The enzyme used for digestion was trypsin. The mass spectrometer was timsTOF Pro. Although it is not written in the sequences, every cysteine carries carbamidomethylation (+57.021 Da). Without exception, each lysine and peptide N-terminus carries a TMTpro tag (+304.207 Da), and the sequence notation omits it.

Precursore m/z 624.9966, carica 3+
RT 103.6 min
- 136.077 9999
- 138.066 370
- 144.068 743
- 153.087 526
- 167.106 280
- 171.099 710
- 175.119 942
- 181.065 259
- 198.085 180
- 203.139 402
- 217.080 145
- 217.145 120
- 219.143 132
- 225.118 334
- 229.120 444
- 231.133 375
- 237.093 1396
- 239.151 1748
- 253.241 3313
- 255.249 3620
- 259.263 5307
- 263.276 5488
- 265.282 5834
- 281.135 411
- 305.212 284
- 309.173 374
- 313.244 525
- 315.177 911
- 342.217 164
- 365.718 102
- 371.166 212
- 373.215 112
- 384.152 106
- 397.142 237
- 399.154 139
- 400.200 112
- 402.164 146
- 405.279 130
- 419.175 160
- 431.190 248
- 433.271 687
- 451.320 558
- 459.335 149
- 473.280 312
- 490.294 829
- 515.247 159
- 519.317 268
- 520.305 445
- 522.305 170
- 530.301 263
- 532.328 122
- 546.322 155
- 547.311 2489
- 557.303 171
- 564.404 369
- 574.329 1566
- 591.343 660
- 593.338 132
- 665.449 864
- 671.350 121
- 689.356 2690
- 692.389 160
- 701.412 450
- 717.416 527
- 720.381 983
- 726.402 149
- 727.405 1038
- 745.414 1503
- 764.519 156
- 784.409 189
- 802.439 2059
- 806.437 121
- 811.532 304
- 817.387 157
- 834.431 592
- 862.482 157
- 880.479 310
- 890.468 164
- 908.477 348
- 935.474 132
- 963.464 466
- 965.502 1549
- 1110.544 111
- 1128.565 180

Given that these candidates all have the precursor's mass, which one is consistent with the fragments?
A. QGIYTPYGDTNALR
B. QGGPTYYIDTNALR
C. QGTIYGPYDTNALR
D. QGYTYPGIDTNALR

B, QGGPTYYIDTNALR. Totals of matched b and y ions: 6 for A, 12 for B, 7 for C and 7 for D.

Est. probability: 0.99
Assignments:
y1	175.119
y4	473.280
y5	574.329
y6	689.356
y7	802.439
y8	965.502
y9	1128.565
b1	433.271
b2	490.294
b3	547.311
b5	745.414
b6	908.477
y5-NH3	557.303
y6-H2O	671.350
b5-H2O	727.405
b6-H2O	890.468
a1	405.279
a3	519.317
a5	717.416
a6	880.479
int DTNA	402.164
imm Y	136.077
tag ion	305.212
Probable second peptide in the scan: TNAENEFVTIK (3+, m/z 625.35): y1 451.320, b2 520.305, y2 564.404, b3 591.343, y3 665.449, b4 720.381, y4 764.519, b5 834.431, b6 963.464